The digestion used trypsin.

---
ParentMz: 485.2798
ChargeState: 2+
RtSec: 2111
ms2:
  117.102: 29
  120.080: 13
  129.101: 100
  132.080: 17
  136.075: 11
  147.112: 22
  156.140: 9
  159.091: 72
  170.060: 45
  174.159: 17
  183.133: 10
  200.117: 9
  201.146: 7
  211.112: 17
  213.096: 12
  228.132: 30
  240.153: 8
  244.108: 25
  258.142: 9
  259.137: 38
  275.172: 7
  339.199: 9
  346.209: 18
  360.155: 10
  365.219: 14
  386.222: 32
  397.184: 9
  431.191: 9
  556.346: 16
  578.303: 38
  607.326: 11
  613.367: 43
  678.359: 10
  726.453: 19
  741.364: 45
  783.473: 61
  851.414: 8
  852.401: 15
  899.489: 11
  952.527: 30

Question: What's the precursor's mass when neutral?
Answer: The expression (m/z − 1.00728) × 2 evaluates to 968.545 Da.

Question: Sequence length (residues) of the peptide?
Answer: 9 residues.

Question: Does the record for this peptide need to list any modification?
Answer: Nope.

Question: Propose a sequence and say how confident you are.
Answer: WGLGPIAQK 99%

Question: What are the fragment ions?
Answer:
| m/z | ion |
|---|---|
| 129.101 | y1-H2O |
| 147.112 | y1 |
| 159.091 | imm W |
| 244.108 | b2 |
| 258.142 | y2-NH3 |
| 275.172 | y2 |
| 346.209 | y3 |
| 556.346 | y5 |
| 613.367 | y6 |
| 726.453 | y7 |
| 783.473 | y8 |

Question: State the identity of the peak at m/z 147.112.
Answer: m/z 147.112 represents y1, namely the last residue (K), charge 1+.

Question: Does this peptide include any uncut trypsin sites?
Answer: Missed cleavages: none.